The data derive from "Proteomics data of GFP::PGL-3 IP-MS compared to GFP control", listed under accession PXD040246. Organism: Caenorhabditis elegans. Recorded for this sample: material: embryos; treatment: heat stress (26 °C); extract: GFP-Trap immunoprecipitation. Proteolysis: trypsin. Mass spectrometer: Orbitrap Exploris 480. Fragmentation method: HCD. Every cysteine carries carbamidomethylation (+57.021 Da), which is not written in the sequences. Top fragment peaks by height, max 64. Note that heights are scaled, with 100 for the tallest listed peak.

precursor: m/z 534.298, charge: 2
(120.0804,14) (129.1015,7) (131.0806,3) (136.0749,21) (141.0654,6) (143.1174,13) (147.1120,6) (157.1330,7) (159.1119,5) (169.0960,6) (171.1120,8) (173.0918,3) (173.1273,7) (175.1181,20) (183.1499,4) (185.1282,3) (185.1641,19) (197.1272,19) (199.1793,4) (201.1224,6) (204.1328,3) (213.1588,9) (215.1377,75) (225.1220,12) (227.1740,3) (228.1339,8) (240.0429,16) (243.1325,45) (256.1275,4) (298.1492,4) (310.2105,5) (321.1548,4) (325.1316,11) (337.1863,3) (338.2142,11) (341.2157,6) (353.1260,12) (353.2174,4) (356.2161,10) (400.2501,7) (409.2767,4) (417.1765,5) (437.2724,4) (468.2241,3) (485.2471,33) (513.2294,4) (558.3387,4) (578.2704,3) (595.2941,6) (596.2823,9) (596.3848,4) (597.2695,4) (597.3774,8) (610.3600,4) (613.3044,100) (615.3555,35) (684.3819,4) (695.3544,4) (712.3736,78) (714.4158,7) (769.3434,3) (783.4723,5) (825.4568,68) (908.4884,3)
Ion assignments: imm F 120.08; imm Y 136.07; y1 175.12; int. LV-CO 185.16; int. LL-CO 199.18; int. LV 213.16; a2 215.14; b2-H2O 225.12; int. LL 227.17; int. VQ 228.13; b2 243.13; y2-NH3 321.15; int. LVQ 341.22; b3 356.22; b4-H2O 437.27; y3-NH3 468.22; y3 485.25; y4-H2O 595.29; y4-NH3 596.28; y4 613.30; y5 712.37; y6 825.46
Best hit: ELLVQFYR [very strong]
Modifications: none
Formula: C51H78N12O13
Monoisotopic mass: 1066.5811 Da
Bonds covered: 5 of 7
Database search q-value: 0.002
Measured neutral mass: 1066.581 Da